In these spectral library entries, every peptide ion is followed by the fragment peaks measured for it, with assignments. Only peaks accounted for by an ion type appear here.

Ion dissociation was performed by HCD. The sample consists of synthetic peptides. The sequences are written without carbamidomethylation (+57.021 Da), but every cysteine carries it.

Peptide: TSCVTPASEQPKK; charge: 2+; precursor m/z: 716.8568
129.1016 2 y1-H2O
133.0429 24 imm. C(cam)
147.1118 2 y1
161.0909 3 a2
189.0861 4 b2
226.1545 5 int(PK)
232.1110 10 int(CV-CO)
240.0964 3 int(EQ-H2O)
248.0684 2 int(SC)
256.1282 3 int(PAS)
258.1080 12 int(EQ)
260.1051 7 int(CV)
331.1069 11 b3-H2O
343.1424 4 int(CVT-H2O)
347.1378 3 int(SCV)
349.1167 12 b3
357.1764 14 int(TPAS)
361.1531 10 int(CVT)
372.2599 15 y3
420.1893 4 a4
430.1735 4 b4-H2O
442.7449 4 y8 2+
448.1866 7 b4
482.3100 2 y4-H2O
483.2961 3 y4-NH3
493.2669 4 y9 2+
500.3172 3 y4
513.2263 9 int(PASEQ)
531.2249 6 b5-H2O
549.2309 7 b5
610.2778 2 int(PASEQP)
613.8137 2 y11-H2O 2+
622.8160 6 y11 2+
629.3632 2 y5
666.3293 3 y12 2+
707.8456 3 precursor-H2O 2+
787.4247 3 y7
884.4821 100 y8
967.5190 4 y9-H2O
985.5281 55 y9
1084.5983 18 y10
1244.6324 5 y11
ID confidence: very strong

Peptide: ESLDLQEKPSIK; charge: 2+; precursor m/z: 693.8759
129.1022 19 y1-H2O
130.0862 13 y1-NH3
147.1126 31 y1
173.1281 6 int(SL-CO)
189.0866 12 a2
199.0710 25 b2-H2O
201.1230 13 int(SL)
217.0815 25 b2
229.1178 17 int(LD)
242.1501 8 int(LQ)
258.1073 8 int(QE)
260.1968 10 y2
280.1641 5 int(PSI-H2O)
298.1752 5 int(PSI)
312.1548 29 b3-H2O
316.1493 10 int(SLD)
347.2282 8 y3
357.1767 6 int(DLQ)
368.1918 5 int(QEK-H2O)
371.1921 5 int(LQE)
386.2011 5 int(QEK)
406.7295 8 y7-NH3 2+
426.2693 15 y4-H2O
427.1813 57 b4-H2O
444.2805 100 y4
445.1915 27 b4
471.7835 26 y8 2+
486.2188 8 int(DLQE)
529.2969 24 y9 2+
530.2817 6 a5
540.2664 15 b5-H2O
554.3667 7 y5-H2O
558.2814 7 b5
572.3762 40 y5
585.8391 31 y10 2+
629.3564 25 y11 2+
668.3285 4 b6-H2O
684.8707 59 precursor-H2O 2+
686.3347 6 b6
701.4175 48 y6
811.4686 13 y7-H2O
812.4517 30 y7-NH3
815.3749 6 b7
829.4764 58 y7
942.5613 43 y8
1039.5795 5 y9-H2O
1057.5872 53 y9
1170.6744 10 y10
ID confidence: very strong

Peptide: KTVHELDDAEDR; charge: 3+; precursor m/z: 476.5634
175.1189 3 y1
233.6427 2 b4 2+
289.6499 3 b5-NH3 2+
290.1462 6 y2
298.1636 7 b5 2+
338.1836 1 int(TVH)
346.1929 3 b6-NH3 2+
354.7057 10 b6 2+
403.7064 4 b7-NH3 2+
412.2191 9 b7 2+
417.1849 2 y7 2+
419.1883 7 y3
461.2206 4 b8-NH3 2+
466.2770 5 b4
469.7327 9 b8 2+
470.5599 20 precursor-H2O 3+
470.8889 100 precursor-NH3 3+
481.7055 2 y8 2+
490.2248 8 y4
496.7406 1 b9-NH3 2+
505.2499 4 b9 2+
550.2365 7 y9 2+
569.7722 3 b10 2+
578.2936 2 b5-NH3
595.3185 4 b5
599.7709 3 y10 2+
605.2523 11 y5
627.2869 2 b11 2+
641.2906 2 y11-H2O 2+
650.2938 17 y11 2+
720.2790 17 y6
833.3640 6 y7
962.4093 2 y8
ID confidence: very strong

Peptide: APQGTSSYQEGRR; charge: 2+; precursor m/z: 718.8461
101.0703 5 imm. Q
112.0860 5 imm. R-NH3
141.1011 8 a2
157.1079 3 y1-H2O
169.0961 7 b2
175.1188 22 y1
226.1174 7 int(PQ)
279.1420 6 b3-H2O
388.2401 10 y3
455.2271 3 b5
542.2632 3 b6
570.7707 5 y10 2+
626.2839 8 y11-NH3 2+
634.8055 13 y11 2+
674.8118 18 y12-NH3 2+
683.3281 33 y12 2+
709.8410 73 precursor-H2O 2+
710.3376 100 precursor-NH3 2+
808.3918 4 y6
878.4122 5 y7-NH3
965.4451 6 y8-NH3
982.4636 3 y8
1049.4431 5 b10
1066.5015 3 y9-NH3
1083.5112 3 y9
1123.5088 11 y10-NH3
1140.5410 6 y10
1251.5704 7 y11-NH3
1262.5880 12 b12
1268.6094 3 y11
ID confidence: very strong

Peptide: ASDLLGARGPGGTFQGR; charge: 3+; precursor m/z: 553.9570
131.0817 3 a2
141.0662 1 b2-H2O
159.0766 3 b2
201.1235 3 int(DL-CO)
229.1184 2 int(DL)
256.0928 8 b3-H2O
274.1034 15 b3
316.1502 2 int(SDL)
359.1928 7 a4
369.1776 1 b4-H2O
387.1875 8 b4
429.2354 1 int(SDLL)
472.2762 3 a5
500.2721 3 b5
516.7714 2 y10 2+
547.9529 1 precursor-H2O 3+
552.2891 7 y11 2+
571.7950 2 y12-H2O 2+
580.7994 100 y12 2+
628.3358 1 b7
628.8306 2 y13-NH3 2+
637.3416 65 y13 2+
693.8839 16 y14 2+
751.3976 22 y15 2+
785.9059 1 y16-H2O 2+
794.9139 6 y16 2+
876.4321 2 y9
ID confidence: very strong

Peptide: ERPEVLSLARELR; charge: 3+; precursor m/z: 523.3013
112.0870 2 imm. R-NH3
173.1281 2 int(LS-CO)
175.1190 14 y1
201.1229 2 int(LS)
227.1020 4 int(PE)
268.1405 2 b2-H2O
269.1242 22 b2-NH3
286.1508 19 b2
288.2028 46 y2
326.1682 2 int(PEV)
370.7266 2 y6-NH3 2+
397.2135 2 b7-H2O 2+
406.2171 3 b7 2+
417.2467 4 y3
422.7533 3 y7 2+
428.2539 22 y11 3+
479.2943 5 y8 2+
480.2878 93 y12 3+
512.2424 10 b4
517.2993 76 precursor-H2O 3+
528.8288 21 y9 2+
556.3193 6 y4-NH3
576.3320 11 b10 2+
584.3474 3 y10-H2O 2+
593.3551 5 y10 2+
611.3145 15 b5
627.3563 29 y5-NH3
631.8428 3 b11-H2O 2+
632.8689 3 y11-H2O 2+
633.3666 3 y11-NH3 2+
640.8518 53 b11 2+
641.8768 100 y11 2+
697.3948 9 b12 2+
706.3982 9 b6-H2O
724.3994 6 b6
740.4421 5 y6-NH3
784.4517 2 precursor 2+
793.4177 4 b7-H2O
811.4326 7 b7
827.4744 10 y7-NH3
924.5203 2 b8
940.5607 2 y8-NH3
995.5478 4 b9
ID confidence: very strong